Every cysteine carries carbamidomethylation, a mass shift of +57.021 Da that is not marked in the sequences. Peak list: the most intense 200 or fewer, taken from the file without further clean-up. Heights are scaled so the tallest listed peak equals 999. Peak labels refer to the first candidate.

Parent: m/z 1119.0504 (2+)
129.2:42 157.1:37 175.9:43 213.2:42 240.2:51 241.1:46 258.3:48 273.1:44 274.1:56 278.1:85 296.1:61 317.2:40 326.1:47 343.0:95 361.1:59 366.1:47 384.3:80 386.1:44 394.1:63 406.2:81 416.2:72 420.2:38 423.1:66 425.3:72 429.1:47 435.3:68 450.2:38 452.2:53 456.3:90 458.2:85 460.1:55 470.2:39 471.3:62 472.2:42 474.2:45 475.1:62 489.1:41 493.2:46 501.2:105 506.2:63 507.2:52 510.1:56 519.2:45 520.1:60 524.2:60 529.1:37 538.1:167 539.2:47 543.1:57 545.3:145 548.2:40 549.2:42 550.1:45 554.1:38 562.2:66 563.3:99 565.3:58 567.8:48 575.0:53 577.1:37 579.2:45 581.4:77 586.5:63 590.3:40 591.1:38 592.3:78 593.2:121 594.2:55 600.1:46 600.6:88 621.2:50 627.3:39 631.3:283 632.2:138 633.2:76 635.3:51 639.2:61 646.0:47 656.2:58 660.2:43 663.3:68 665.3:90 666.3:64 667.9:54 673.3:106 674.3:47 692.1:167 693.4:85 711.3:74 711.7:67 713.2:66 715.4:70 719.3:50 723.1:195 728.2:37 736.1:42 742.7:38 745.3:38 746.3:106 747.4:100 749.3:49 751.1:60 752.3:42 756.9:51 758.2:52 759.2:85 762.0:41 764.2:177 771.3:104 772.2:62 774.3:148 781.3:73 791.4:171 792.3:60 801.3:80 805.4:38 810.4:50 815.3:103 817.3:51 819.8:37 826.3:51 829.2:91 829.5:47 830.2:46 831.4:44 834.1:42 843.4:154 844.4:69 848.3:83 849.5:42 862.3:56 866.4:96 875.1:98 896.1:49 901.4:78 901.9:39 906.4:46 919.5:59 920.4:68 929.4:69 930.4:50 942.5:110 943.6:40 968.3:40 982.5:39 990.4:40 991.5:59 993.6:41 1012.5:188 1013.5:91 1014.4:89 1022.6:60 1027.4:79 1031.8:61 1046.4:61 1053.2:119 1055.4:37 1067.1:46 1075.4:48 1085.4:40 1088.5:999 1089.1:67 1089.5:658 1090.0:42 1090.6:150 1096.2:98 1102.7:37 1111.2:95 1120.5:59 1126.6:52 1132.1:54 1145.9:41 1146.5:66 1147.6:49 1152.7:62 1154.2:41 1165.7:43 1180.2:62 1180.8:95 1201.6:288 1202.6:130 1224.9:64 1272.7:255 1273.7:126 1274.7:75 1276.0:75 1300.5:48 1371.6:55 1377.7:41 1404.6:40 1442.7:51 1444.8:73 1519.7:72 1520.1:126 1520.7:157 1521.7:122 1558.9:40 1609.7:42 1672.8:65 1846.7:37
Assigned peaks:
416.2,y4
631.3,y6 +SQ
746.3,y7 +D
920.4,y9 +SS
991.5,y10 +A
1088.5,y11 +P
1201.6,y12 +L
1272.7,y13 +A
1371.6,y14 +V
1442.7,y15 +A
1672.8,y17 +DN(+0.98)
157.1,b2 +GV
565.3,b6
866.4,b9 +DN(+0.98)A
1404.6,b15
815.3,y8-H2O
240.2,b3-H2O
848.3,b9-H2O
317.2,a4
632.2,y6+i
849.5,b9-H2O+i
1202.6,y12+i
1273.7,y13+i
Interpretation: GVTSGYDN(+0.98)AVALPASSDSQGLVK
Probability correct: 0.95
PTMs: deamidation on N8 | Molecular formula: C95H153N25O37 | Calculated monoisotopic mass: 2236.0859 Da | Error: +0.1 ppm | Protein match: Photosystem II extrinsic protein O (Tery_3917, Q10XS5) | Location: 189-211

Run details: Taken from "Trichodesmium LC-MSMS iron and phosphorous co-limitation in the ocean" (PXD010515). Sample from Trichodesmium erythraeum IMS101. Sample details: strain: IMS101. Proteins were subjected to digestion with trypsin. Instrument of acquisition: Orbitrap Fusion. MS2 resolution: low (0.5 m/z tolerance).